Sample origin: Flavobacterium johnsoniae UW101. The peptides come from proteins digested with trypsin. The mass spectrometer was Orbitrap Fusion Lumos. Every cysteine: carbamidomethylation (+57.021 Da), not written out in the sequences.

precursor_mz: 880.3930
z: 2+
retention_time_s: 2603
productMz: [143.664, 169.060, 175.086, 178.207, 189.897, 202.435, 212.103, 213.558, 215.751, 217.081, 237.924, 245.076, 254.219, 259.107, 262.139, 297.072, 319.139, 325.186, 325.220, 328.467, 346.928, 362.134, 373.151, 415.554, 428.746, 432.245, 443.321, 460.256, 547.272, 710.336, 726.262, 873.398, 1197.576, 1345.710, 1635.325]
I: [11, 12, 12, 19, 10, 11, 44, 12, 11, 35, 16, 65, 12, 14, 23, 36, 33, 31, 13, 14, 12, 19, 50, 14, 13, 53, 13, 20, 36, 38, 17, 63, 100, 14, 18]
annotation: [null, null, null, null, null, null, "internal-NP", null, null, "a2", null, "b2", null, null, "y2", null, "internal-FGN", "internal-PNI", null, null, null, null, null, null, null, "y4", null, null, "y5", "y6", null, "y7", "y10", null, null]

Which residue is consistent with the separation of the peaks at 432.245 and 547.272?
The gap comes to 115.027. The residue that fits is aspartate (D), residue mass 115.027.

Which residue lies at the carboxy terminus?
Lysine (K).

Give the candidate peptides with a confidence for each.
DEFGNPNIYYDGLDK
Conf.: 0.99

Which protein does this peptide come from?
Electron transport protein SCO1/SenC (Fjoh_1663, A5FJC0), residues 198 to 212.

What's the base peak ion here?
The identity of the m/z 1197.576 peak is y10: the last 10 residues (PNIYYDGLDK), charge 1+.

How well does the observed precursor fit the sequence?
Error -1.3 ppm vs. calculated m/z 880.3941.